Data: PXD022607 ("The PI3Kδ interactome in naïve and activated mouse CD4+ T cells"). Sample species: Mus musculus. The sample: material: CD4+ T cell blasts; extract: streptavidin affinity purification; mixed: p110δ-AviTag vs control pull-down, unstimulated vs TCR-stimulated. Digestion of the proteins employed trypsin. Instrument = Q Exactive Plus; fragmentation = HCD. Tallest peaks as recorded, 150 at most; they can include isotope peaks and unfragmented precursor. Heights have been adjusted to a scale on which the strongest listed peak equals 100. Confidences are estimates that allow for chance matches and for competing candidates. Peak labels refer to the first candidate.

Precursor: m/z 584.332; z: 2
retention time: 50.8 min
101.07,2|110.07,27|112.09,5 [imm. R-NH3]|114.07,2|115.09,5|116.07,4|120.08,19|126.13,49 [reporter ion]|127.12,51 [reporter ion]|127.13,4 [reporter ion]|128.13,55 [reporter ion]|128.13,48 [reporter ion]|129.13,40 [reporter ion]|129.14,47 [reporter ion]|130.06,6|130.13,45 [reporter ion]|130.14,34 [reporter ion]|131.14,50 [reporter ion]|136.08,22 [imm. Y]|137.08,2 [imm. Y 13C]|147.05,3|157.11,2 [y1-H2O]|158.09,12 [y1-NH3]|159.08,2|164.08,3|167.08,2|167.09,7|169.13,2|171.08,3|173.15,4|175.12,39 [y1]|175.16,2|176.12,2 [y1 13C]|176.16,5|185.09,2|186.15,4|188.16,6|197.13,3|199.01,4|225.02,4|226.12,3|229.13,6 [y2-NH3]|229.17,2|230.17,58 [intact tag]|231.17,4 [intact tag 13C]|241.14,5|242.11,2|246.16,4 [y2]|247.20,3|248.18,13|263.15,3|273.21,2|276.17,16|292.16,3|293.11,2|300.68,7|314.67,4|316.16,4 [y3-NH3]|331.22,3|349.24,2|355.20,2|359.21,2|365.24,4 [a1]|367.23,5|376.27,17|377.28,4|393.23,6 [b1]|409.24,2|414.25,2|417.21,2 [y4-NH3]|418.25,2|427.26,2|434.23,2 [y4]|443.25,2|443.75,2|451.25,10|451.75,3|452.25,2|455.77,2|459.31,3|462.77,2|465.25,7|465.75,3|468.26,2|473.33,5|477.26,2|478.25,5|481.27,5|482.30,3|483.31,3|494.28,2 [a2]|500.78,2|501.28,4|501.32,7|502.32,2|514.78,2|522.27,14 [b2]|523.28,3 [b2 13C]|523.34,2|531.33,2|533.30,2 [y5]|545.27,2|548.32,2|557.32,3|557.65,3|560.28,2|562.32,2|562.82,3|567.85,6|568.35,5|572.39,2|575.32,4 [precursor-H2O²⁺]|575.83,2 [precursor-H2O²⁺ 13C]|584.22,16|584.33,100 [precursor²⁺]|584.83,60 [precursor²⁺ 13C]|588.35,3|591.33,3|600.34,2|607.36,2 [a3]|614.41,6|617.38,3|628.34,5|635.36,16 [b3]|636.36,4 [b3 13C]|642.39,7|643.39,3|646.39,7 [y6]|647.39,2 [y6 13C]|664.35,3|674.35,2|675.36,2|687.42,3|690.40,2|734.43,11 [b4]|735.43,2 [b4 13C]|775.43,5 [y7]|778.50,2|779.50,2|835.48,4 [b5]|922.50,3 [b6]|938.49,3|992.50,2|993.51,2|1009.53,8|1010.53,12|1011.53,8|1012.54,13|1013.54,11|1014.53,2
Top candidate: [TMT6plex]-YELVTSAR, 99%
Modified residues: a TMT 6/10/11-plex tag on the N-terminus
Calculated mass: 1166.6498 Da
Intensity explained: 64%
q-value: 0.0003
Protein match: Cytochrome P450 20A1 (Cyp20a1, Q8BKE6)
Residues: 444-451
Organism: Mus musculus
Observed mass: 1166.649 Da
Residues whose order the peaks leave open: none